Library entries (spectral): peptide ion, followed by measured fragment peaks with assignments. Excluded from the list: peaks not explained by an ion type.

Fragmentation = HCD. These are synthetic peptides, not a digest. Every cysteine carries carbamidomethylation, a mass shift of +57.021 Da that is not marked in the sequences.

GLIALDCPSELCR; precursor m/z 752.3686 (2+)
<peaks>
133.043=6% <imm. C(cam)>
143.118=20% <a2>
157.134=15% <IA-28 internal>
171.113=22% <b2>
175.119=19% <y1>
185.092=3% <PS internal>
185.128=21% <IA internal>
258.091=3% <CP internal>
276.065=6% <DC internal>
284.197=63% <b3>
296.124=4% <PSE-18 internal>
300.156=6% <ALD internal>
314.133=7% <PSE internal>
318.123=6% <y2-17>
327.240=14% <a4>
335.150=9% <y2>
355.234=27% <b4>
381.185=4% <y6^2+>
389.150=4% <LDC internal>
427.220=7% <PSEL internal>
431.207=4% <y3-17>
448.234=19% <y3>
474.166=4% <CPSE internal>
577.273=5% <y4>
587.251=5% <PSELC internal>
664.306=9% <y5>
744.335=11% <y6-17>
761.361=83% <y6>
903.385=5% <y7-18>
904.360=9% <y7-17>
921.392=100% <y7>
1036.418=71% <y8>
1149.504=37% <y9>
1220.539=46% <y10>
1333.632=3% <y11>
</peaks>
Probability: 99%

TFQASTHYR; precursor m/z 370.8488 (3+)
<peaks>
120.081=7% <imm. F>
172.108=2% <QA-28 internal>
175.119=2% <y1>
200.103=2% <QA internal>
221.128=62% <a2>
231.113=1% <b2-18>
238.124=3% <y3^2+>
249.123=10% <b2>
276.134=5% <FQ internal>
288.648=3% <y4^2+>
332.164=5% <y5^2+>
337.166=8% <y8^3+>
338.182=7% <y2>
358.677=1% <y6-18^2+>
364.845=4% <parent-18^3+>
367.683=18% <y6^2+>
422.707=59% <y7-18^2+>
423.200=100% <y7-17^2+>
431.712=27% <y7^2+>
475.242=5% <y3>
505.246=18% <y8^2+>
576.288=3% <y4>
663.320=11% <y5>
734.358=10% <y6>
</peaks>
Probability: 99%

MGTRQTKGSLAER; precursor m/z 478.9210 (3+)
<peaks>
101.071=6% <imm. Q>
102.055=13% <imm. E>
104.053=35% <imm. M>
112.087=5% <imm. R-17>
158.092=6% <y1-17>
173.092=7% <AE-28 internal>
175.119=34% <y1>
201.087=8% <AE internal>
287.136=4% <y2-17>
304.161=5% <y2>
315.177=5% <GTR internal>
358.170=9% <y3-17>
375.199=21% <y3>
421.720=6% <b8-18^2+>
422.215=5% <b8-17^2+>
430.723=6% <b8^2+>
443.236=4% <GTRQ internal>
446.218=8% <b4>
488.284=15% <y4>
546.282=5% <a5>
574.279=5% <b5>
575.316=22% <y5>
614.325=11% <y6-18>
623.846=7% <y11^2+>
632.337=100% <y6>
643.352=8% <y12-18^2+>
643.846=23% <y12-17^2+>
652.357=75% <y12^2+>
675.330=9% <b6>
760.432=11% <y7>
861.480=4% <y8>
</peaks>
Probability: 99%

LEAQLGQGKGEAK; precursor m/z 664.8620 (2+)
<peaks>
129.102=11% <y1-18>
143.118=7% <LG-28 internal>
147.113=14% <y1>
171.113=4% <LG internal>
200.103=9% <AQ internal>
215.139=27% <a2>
218.150=37% <y2>
243.134=49% <b2>
313.188=5% <AQL internal>
314.171=15% <b3>
329.147=8% <EAQ internal>
404.215=11% <y4>
442.229=26% <b4>
499.274=8% <y10-18^2+>
508.280=11% <y10^2+>
527.320=6% <a5>
535.286=7% <y11-17^2+>
543.799=100% <y11^2+>
555.318=15% <b5>
589.329=16% <y6>
591.810=5% <b12^2+>
599.313=6% <y12-18^2+>
608.322=23% <y12^2+>
612.337=4% <b6>
656.352=54% <parent-17^2+>
717.389=9% <y7>
756.401=7% <y8-18>
774.410=92% <y8>
887.495=46% <y9>
998.529=7% <y10-17>
1015.563=10% <y10>
1086.592=25% <y11>
1111.581=22% <b11>
1182.604=10% <b12>
</peaks>
Probability: 99%